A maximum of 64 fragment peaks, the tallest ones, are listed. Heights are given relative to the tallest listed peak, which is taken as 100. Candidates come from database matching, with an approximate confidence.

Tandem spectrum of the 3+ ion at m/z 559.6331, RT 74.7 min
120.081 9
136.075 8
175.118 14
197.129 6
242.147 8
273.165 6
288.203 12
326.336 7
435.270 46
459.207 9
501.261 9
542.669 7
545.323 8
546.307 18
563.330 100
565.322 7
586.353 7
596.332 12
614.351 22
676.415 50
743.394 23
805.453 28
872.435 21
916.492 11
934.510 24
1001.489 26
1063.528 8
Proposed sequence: [Carbamidomethyl]-KVESLEEEIQFLR [moderate]; or K[Carbamidomethyl]VESLEEEIQFLR [very weak]
These differ only in where the modification sits.
Matched peaks, assuming the first: 563.330 = y4 | 676.415 = y5 | 435.270 = y3 | 805.453 = y6 | 1001.489 = b8 | 934.510 = y7 | 743.394 = b6 | 614.351 = b5 | 872.435 = b7 | 546.307 = y4-17 | 175.118 = y1 | 596.332 = b5-18 | 288.203 = y2 | 916.492 = y7-18 | 459.207 = ESLE internal | 120.081 = immonium F | 501.261 = b4 | 1063.528 = y8 | 586.353 = a5

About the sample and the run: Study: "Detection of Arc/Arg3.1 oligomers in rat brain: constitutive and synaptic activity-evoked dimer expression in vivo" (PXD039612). Origin (species): Rattus norvegicus. The sample was digested using trypsin. Mass spectrometer Orbitrap Exploris 480, fragmentation HCD.